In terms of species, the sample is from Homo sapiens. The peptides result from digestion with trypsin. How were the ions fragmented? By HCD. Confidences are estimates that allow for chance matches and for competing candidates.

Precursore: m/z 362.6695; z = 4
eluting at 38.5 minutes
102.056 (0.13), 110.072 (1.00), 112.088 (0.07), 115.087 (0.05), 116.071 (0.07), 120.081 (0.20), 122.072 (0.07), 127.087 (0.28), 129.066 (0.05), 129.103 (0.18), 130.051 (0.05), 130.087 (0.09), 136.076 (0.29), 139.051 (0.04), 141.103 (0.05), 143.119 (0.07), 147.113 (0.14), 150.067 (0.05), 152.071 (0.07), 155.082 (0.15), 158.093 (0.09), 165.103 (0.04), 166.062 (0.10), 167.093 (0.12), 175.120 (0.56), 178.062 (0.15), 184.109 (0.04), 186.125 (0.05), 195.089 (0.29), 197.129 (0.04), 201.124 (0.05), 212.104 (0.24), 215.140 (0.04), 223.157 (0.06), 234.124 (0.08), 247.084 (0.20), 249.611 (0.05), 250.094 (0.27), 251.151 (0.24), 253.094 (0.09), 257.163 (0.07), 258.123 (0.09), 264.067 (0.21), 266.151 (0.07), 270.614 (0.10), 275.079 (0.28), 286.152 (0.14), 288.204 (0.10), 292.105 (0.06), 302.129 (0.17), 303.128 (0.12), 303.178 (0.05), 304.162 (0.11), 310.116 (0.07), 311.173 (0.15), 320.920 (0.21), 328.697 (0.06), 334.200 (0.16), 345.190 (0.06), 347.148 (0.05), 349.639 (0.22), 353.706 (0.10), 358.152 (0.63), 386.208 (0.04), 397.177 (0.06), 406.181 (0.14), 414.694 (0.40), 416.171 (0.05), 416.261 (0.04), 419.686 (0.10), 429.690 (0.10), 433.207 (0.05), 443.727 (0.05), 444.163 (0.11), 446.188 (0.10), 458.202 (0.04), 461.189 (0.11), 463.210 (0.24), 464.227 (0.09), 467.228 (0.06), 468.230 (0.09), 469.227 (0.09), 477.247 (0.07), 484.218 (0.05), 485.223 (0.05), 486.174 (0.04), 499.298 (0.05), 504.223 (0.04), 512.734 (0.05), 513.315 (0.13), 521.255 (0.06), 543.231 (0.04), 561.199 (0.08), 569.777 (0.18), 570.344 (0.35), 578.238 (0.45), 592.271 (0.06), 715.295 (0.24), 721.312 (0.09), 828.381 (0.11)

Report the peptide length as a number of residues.
Length: 12 residues.

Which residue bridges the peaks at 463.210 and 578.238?
The observed gap, 115.028, agrees with the residue mass of aspartate (D), 115.027.

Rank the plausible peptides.
DGHPNVLHDC(cam)QR (99%)

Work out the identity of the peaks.
* 110.072 = imm H
* 112.088 = imm R-NH3
* 158.093 = y1-NH3
* 175.120 = y1
* 286.152 = y2-NH3
* 292.105 = b3-H2O
* 302.129 = b6-NH3^2
* 303.178 = y2
* 310.116 = b3
* 311.173 = int(PNV)
* 349.639 = y5-NH3^2
* 358.152 = y5^2
* 406.181 = y6-NH3^2
* 414.694 = y6^2
* 446.188 = y3-NH3
* 463.210 = y3
* 464.227 = y7^2
* 512.734 = y8-NH3^2
* 521.255 = y8^2
* 569.777 = y9^2
* 578.238 = y4
* 715.295 = y5
* 828.381 = y6

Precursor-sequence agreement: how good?
The theoretical value, m/z 362.6678, yields a relative error of +4.6 ppm.

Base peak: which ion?
That peak, m/z 110.072, is imm H: the immonium ion of histidine.

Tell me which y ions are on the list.
y1, y2, y3, y4, y5, y6, y7, y8 and y9.